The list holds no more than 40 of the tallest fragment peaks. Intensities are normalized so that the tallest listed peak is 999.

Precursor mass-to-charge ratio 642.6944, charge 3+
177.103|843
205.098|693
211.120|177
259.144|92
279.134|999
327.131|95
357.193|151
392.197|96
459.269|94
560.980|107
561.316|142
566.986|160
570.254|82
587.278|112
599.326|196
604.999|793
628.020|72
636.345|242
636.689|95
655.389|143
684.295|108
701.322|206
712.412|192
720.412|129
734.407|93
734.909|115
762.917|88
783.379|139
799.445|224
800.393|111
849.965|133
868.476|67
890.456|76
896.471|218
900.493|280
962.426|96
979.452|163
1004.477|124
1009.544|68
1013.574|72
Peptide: ARSNQRSLITSGPVGRNL (confidence 99%)
Formula: C79H140N30O26
Monoisotopic mass: 1925.0555 Da
Matched intensity: 32%
From protein: Putative Vitamin B12 transporter BtuB (NITMOv2_1830, A0A0K2GBC1)
Taxon: Nitrospira moscoviensis
Order not shown by the fragments: A1-R2, S3-R6, S7-L8, P13-V14, R16-L18
Assigned peaks:
177.103|843 <unknown>
205.098|693 <unknown>
211.120|177 <b(2)-NH3>
259.144|92 <unknown>
279.134|999 <unknown>
327.131|95 <unknown>
357.193|151 <b(6)++>
392.197|96 <b(7)-NH3++>
459.269|94 <y(4)>
560.980|107 <unknown>
561.316|142 <unknown>
566.986|160 <unknown>
570.254|82 <unknown>
587.278|112 <unknown>
599.326|196 <b(11)-NH3++>
604.999|793 <unknown>
628.020|72 <unknown>
636.345|242 <b(12)++>
636.689|95 <parent-H2O+++>
655.389|143 <y(6)>
684.295|108 <unknown>
701.322|206 <unknown>
712.412|192 <y(7)>
720.412|129 <unknown>
734.407|93 <b(14)++>
734.909|115 <b(14)++ M+1>
762.917|88 <b(15)++>
783.379|139 <unknown>
799.445|224 <y(8)>
800.393|111 <unknown>
849.965|133 <y(16)++>
868.476|67 <unknown>
890.456|76 <unknown>
896.471|218 <b(8)-NH3>
900.493|280 <y(9)>
962.426|96 <unknown>
979.452|163 <unknown>
1004.477|124 <unknown>
1009.544|68 <unknown>
1013.574|72 <y(10)>

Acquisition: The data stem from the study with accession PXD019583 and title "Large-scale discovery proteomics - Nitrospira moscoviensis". The material is from Nitrospira moscoviensis. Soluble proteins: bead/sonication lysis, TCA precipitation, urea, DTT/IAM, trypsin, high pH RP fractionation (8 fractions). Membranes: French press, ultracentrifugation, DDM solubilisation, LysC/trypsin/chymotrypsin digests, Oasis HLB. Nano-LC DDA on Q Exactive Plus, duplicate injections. The sample: strain: M-1; genome: NZ_CP011801.1; material: cells; medium: NOB mineral salts medium with nitrite; setting: membrane bioreactor, steady state; extract: membrane protein fraction (DDM solubilised). Peptides were produced with chymotrypsin as the protease.